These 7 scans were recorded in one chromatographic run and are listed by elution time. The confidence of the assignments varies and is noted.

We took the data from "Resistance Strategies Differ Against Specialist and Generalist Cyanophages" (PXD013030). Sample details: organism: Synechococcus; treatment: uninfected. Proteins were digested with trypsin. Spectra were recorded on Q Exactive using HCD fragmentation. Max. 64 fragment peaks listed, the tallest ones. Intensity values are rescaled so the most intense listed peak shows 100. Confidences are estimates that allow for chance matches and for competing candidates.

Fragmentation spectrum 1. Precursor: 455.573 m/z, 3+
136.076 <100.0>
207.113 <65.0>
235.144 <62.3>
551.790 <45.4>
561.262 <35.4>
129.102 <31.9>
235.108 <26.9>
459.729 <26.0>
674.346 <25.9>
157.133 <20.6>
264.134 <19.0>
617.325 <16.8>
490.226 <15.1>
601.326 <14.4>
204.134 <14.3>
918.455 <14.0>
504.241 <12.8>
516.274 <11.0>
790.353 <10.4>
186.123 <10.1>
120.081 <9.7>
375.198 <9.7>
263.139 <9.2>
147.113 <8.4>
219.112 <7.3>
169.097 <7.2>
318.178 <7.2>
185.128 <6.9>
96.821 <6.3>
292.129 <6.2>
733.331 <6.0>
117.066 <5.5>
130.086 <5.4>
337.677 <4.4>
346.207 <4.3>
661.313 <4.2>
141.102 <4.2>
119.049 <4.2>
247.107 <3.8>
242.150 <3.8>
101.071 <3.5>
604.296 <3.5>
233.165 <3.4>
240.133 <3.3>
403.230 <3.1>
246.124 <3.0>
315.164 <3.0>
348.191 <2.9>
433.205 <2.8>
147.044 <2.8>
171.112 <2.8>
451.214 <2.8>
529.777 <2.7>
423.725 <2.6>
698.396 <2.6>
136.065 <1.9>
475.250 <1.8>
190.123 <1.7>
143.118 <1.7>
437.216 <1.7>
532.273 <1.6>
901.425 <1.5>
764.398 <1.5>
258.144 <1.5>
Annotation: 147.11 [y1+ +K]; 346.21 [y3+ +AQ]; 532.27 [y4+ +E(+57.02)]; 661.31 [y5+ +E]; 790.35 [y6+ +E]; 918.46 [y7+ +K]; 459.73 [y7++]; 516.27 [y8++ +I]; 551.79 [y9++ +A]; 601.33 [y10++ +V]; 263.14 [b2+ +YV]; 129.10 [y1-H2O+]; 130.09 [y1-NH3+]; 258.14 [y2-NH3+]; 901.43 [y7-NH3+]; 451.21 [y7-NH3++]; 235.14 [a2+]; 143.12 [internal-VA-CO]; 157.13 [internal-AI-CO]; 171.11 [internal-VA]; 185.13 [internal-AI]; 101.07 [immonium Q]; 136.08 [immonium Y]
Proposed sequence: YVAIKEEE(+57.02)AQK
Certainty: doubtful, 25%
Runners-up: YVAIKEE(+57.02)EAQK [doubtful, 25%]; YVAIK(+57.02)EEEAQK [doubtful, 15%]; YVAIKE(+57.02)EEAQK [doubtful, 10%]
The doubt is over which residue is modified.

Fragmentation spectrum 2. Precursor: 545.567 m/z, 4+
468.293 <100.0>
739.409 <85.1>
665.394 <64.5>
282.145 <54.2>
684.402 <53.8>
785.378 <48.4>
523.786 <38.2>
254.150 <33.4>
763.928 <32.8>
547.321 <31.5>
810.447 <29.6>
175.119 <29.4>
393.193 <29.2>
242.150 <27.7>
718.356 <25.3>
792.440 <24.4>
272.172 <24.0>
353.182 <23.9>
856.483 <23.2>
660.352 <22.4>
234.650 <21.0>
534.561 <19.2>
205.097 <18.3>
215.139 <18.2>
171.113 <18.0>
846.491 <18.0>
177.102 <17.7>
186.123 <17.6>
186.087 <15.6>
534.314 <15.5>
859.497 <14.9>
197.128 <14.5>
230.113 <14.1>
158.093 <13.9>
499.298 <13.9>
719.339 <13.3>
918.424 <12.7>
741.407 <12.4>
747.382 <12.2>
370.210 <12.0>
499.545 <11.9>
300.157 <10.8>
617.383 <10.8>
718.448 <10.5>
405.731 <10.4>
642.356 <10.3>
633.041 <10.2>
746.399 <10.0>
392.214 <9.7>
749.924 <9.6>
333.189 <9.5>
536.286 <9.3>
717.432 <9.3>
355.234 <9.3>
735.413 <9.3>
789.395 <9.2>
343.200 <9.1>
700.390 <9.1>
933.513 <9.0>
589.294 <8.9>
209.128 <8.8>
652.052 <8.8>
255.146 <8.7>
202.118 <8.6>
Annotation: 175.12 [y1+ +R]; 272.17 [y2+ +P]; 186.12 [y3++ +V]; 468.29 [y4+ +P]; 234.65 [y4++]; 633.04 [y17+++]; 665.39 [y18+++ +P]; 499.30 [y18++++]; 684.40 [y19+++ +G]; 186.09 [b2+ +(+57.02)-AG]; 763.93 [b14++]; 792.44 [b15++ +G]; 856.48 [b16++ +K]; 536.29 [b10-NH3++]; 158.09 [a2+]; 255.15 [a3+]; 353.18 [internal-GPPT]; 499.55 [y18++++ isotope]
Proposed sequence: (+57.02)-AGPPTRPTPRPELVGKPVPR
Certainty: doubtful, 25%
Runners-up: AGPPTRPTPRPELVGK(+57.02)PVPR [doubtful, 5%]
The doubt is over which residue is modified.

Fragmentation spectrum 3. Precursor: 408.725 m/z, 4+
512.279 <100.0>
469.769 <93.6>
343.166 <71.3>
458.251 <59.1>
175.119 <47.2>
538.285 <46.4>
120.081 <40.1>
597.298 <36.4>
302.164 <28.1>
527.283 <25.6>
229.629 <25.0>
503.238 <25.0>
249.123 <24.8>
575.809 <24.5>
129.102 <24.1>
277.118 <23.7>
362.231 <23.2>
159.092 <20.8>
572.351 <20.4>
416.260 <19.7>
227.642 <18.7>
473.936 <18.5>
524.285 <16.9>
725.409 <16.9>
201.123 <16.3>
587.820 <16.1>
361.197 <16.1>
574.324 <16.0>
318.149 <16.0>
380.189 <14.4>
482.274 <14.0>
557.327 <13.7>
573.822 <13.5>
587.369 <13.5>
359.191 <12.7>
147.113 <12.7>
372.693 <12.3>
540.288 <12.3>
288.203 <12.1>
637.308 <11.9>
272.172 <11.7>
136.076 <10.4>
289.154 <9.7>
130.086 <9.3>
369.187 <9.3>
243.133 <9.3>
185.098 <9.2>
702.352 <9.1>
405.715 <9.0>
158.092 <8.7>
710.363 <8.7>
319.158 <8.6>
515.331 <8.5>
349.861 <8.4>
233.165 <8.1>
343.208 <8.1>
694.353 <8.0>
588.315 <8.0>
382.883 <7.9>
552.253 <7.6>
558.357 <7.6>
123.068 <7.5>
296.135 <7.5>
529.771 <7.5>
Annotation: 175.12 [y1+ +R]; 361.20 [y2+ +W]; 458.25 [y3+ +P]; 229.63 [y3++]; 725.41 [y6+ +PAV]; 469.77 [y8++ +GR]; 527.28 [y9++ +D]; 575.81 [y10++ +P]; 473.94 [y12+++ +RL]; 512.28 [y13+++ +D]; 369.19 [b3+ +PDR]; 185.10 [b3++]; 482.27 [b4+ +L]; 694.35 [b6+ +PD]; 538.29 [b10++]; 359.19 [b10+++]; 587.82 [b11++ +V]; 158.09 [y1-NH3+]; 540.29 [y4-NH3+]; 529.77 [b10-NH3++]; 159.09 [immonium W]
Proposed sequence: PDRLPDGRPAVPWR
Certainty: confident, 99%
Runners-up: -

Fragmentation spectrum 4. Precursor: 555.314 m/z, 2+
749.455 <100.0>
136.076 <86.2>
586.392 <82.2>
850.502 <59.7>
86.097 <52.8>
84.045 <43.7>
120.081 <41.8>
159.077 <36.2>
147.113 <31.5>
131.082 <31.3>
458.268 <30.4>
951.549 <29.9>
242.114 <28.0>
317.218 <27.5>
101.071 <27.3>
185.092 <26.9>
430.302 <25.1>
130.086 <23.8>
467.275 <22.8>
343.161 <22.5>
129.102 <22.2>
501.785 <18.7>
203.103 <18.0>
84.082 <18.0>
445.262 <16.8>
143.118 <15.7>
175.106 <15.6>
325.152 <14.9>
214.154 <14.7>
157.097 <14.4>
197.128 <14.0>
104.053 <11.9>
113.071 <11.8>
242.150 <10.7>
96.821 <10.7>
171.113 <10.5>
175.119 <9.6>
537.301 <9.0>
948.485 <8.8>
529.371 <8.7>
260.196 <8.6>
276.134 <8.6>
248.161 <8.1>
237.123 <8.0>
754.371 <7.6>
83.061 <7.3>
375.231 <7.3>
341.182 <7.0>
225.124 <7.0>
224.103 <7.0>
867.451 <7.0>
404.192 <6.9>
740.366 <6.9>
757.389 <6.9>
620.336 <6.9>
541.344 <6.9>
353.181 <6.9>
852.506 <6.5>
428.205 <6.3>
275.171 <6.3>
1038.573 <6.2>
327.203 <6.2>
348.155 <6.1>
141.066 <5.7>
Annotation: 147.11 [y1+ +K]; 260.20 [y2+ +I]; 317.22 [y3+ +G]; 430.30 [y4+ +L]; 529.37 [y5+ +V]; 586.39 [y6+ +G]; 749.46 [y7+ +Y]; 375.23 [y7++]; 850.50 [y8+ +T]; 951.55 [y9+ +T]; 1038.57 [y10+ +S]; 159.08 [b2+ +AS]; 129.10 [y1-H2O+]; 130.09 [y1-NH3+]; 467.28 [y9-H2O++]; 141.07 [b2-H2O+]; 242.11 [b3-H2O+]; 343.16 [b4-H2O+]; 131.08 [a2+]; 143.12 [internal-LG-CO]; 157.10 [internal-GV]; 171.11 [internal-LG]; 175.11 [internal-TT-CO]; 185.09 [internal-TT-H2O]; 203.10 [internal-TT]; 327.20 [internal-GVLG]; 84.08 [immonium K-NH3]; 86.10 [immonium L/I]; 136.08 [immonium Y]
Proposed sequence: ASTTYGVLGIK
Certainty: confident, 99%
Runners-up: -

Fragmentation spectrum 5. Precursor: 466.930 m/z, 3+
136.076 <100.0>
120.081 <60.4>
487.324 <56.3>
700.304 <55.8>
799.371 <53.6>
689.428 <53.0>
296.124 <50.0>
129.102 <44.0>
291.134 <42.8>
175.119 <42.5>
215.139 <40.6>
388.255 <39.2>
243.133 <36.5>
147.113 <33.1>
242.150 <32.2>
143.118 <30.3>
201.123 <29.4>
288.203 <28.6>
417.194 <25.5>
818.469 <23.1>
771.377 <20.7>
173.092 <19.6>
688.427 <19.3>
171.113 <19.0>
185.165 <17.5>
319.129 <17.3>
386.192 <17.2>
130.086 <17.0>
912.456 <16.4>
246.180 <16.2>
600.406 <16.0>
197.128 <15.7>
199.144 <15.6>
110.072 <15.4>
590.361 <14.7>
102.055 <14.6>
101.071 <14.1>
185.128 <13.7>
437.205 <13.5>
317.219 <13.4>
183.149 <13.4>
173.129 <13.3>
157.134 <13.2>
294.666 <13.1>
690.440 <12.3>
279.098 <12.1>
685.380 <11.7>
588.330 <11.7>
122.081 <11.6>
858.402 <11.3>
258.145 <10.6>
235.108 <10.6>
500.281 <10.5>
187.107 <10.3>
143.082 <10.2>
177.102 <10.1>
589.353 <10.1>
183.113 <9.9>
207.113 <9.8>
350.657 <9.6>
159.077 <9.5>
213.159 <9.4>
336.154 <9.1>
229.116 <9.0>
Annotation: 147.11 [y1+ +K]; 246.18 [y2+ +V]; 317.22 [y3+ +A]; 388.26 [y4+ +A]; 487.32 [y5+ +V]; 600.41 [y6+ +I]; 235.11 [b2+ +YA]; 700.30 [b6+]; 350.66 [b6++]; 799.37 [b7+ +V]; 912.46 [b8+ +I]; 129.10 [y1-H2O+]; 130.09 [y1-NH3+]; 207.11 [a2+]; 771.38 [a7+]; 242.15 [internal-VAA]; 110.07 [immonium H]; 136.08 [immonium Y]
Proposed sequence: YAH(+57.02)VGDVIVAAVK
Certainty: tentative, 45%
Runners-up: YAHVGD(+57.02)VIVAAVK [doubtful, 15%]; (+57.02)-YAHVGDVIVAAVK [doubtful, 10%]
The doubt is over which residue is modified.

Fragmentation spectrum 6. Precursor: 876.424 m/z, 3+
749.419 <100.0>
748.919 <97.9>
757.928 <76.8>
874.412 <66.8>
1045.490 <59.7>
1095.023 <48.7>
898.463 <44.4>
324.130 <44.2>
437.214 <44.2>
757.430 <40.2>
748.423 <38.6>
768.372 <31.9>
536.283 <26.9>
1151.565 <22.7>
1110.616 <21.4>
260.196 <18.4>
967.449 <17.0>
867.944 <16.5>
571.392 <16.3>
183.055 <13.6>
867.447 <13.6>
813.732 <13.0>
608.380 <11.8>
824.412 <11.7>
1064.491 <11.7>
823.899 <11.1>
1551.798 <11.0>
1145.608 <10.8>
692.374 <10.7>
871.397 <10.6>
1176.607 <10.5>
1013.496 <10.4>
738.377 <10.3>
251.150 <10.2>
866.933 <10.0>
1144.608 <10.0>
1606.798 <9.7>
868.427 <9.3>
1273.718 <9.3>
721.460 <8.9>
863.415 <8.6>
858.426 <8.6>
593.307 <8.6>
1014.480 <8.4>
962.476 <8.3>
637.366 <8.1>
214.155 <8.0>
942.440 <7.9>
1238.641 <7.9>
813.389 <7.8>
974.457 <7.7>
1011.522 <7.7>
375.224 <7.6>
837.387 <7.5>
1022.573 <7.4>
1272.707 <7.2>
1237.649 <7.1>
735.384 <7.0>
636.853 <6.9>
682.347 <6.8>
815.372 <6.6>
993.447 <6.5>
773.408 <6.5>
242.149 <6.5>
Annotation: 682.35 [y12++]; 768.37 [y14++ +GD]; 874.41 [y16++ +PD]; 967.45 [y18++ +AD]; 1045.49 [y20++ +GV]; 1095.02 [y21++ +V]; 1151.57 [y22++ +L]; 813.73 [y23+++ +H]; 324.13 [b3+ +DAH]; 437.21 [b4+ +L]; 536.28 [b5+ +V]; 593.31 [b6+ +G]; 692.37 [b7+ +V]; 242.15 [internal-GAL]
Proposed sequence: DAHLVGVADPDGDRGALAVEQFGC(+57.02)R as its M+2 isotope
Certainty: fairly confident, 90%
Runners-up: -

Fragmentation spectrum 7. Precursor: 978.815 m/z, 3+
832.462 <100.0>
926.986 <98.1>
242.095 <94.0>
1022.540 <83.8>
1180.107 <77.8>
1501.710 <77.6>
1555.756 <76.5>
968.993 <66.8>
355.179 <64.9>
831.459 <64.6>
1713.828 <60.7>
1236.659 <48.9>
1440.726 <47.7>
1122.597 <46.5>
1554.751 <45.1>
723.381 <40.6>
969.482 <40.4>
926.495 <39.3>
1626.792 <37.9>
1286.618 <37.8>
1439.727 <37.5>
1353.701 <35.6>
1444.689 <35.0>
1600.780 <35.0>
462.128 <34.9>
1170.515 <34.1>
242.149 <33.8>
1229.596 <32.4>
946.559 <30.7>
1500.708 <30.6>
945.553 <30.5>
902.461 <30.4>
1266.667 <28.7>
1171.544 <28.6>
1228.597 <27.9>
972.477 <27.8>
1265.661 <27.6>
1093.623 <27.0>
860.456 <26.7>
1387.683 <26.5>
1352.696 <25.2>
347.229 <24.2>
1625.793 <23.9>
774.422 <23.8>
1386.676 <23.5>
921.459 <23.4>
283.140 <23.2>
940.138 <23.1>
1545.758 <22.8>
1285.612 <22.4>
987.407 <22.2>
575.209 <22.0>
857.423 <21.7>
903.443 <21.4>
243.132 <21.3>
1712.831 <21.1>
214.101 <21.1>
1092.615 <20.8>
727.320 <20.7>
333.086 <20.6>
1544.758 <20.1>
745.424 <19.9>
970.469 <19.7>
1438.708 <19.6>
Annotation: 745.42 [y6+]; 723.38 [y12++]; 1022.54 [y18++]; 1122.60 [y20++ +SI]; 1180.11 [y21++ +D]; 1236.66 [y22++ +I]; 940.14 [y25+++ +GC(+57.02)E]; 333.09 [b3+ +N(+0.98)GC(+57.02)]; 462.13 [b4+ +E]; 575.21 [b5+ +I]; 1228.60 [y10-NH3+]; 972.48 [prec-H2O+++]; 1229.60 [y10-NH3+ isotope]
Proposed sequence: N(+0.98)GC(+57.02)EIDSIGAIKDNLSDEQKQELLSR as its M+1 isotope
Certainty: fairly confident, 90%
Runners-up: -